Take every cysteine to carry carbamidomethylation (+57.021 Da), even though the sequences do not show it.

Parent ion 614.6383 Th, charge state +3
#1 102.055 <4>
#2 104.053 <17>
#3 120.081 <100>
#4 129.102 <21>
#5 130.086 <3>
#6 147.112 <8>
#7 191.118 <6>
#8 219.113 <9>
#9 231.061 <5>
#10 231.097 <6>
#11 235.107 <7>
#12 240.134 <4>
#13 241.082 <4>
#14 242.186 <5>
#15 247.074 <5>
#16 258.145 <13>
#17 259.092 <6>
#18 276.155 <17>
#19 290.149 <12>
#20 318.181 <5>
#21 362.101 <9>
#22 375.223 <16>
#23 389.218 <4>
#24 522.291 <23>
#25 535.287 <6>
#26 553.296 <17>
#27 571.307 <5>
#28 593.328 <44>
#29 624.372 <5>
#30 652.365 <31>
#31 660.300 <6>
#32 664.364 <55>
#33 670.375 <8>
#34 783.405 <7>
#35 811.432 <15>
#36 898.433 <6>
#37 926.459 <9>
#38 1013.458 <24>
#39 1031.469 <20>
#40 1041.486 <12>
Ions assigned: y1+ at 147.112, y2+ at 276.155, y3+ at 375.223, y4+ at 522.291, y5+ at 593.328, y6+ at 664.364, y7+ at 811.432, y8+ at 926.459, y9+ at 1041.486, b2+ at 259.092, b5+ at 571.307, b6+ at 670.375, b9+ at 1031.469, y1-H2O+ at 129.102, y1-NH3+ at 130.086, y2-H2O+ at 258.145, b2-H2O+ at 241.082, b5-H2O+ at 553.296, b6-H2O+ at 652.365, b7-H2O+ at 783.405, b8-H2O+ at 898.433, b9-H2O+ at 1013.458, a1+ at 102.055, a2+ at 231.097, int. FA-CO at 191.118, int. FA at 219.113, int. DD at 231.061, int. LK at 242.186, int. MD at 247.074, int. FAA at 290.149, int. AFV at 318.181, int. MDD at 362.101, int. AAFV at 389.218, imm M at 104.053, imm F at 120.081
First choice: EQ[Deamidated]LKAVMDDFAAFVEK (confidence 98%)
Elemental formula: C83H128N18O27S
Error: +0.7 ppm
Protein: Albumin (ALB, P02768)
Residues: 566-581
Observed mass: 1840.893 Da

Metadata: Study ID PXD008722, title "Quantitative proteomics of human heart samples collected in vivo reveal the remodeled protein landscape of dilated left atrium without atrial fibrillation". The sample derives from Homo sapiens. Experimental condition: material: right atrium biopsy; clinical group: mitral valve regurgitation; fraction: 3. Digestion was done with trypsin. Mass spectrometer Q Exactive, fragmentation HCD.